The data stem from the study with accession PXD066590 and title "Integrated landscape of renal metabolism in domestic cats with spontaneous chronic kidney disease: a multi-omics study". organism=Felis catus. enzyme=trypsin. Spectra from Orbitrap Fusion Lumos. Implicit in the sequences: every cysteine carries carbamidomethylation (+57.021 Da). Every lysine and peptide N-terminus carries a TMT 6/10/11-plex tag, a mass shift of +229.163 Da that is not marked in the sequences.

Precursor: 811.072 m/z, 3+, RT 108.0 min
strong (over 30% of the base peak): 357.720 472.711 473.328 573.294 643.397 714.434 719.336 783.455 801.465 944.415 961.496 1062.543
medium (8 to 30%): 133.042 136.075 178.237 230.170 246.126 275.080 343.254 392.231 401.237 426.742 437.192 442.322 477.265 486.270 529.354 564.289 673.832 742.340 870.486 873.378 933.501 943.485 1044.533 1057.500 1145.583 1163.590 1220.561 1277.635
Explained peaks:
mz,ion
801.465,y6-H2O
473.328,y2
944.415,b6
472.711,b6²⁺
1057.500,b7
230.170,intact tag
401.237,y6-H2O²⁺
873.378,b5
136.075,Imm-Y
742.340,b4
437.192,b5²⁺
1220.561,b8
Candidates, best first:
- HDEMMAIYFTSGTSGTPK | 90%
Bond coverage: 6 of 17; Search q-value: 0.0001; From protein: medium-chain acyl-CoA ligase (ACSM3, A0ABI7Z2V9); Position in protein: 226-243; Observed mass: 2430.194 Da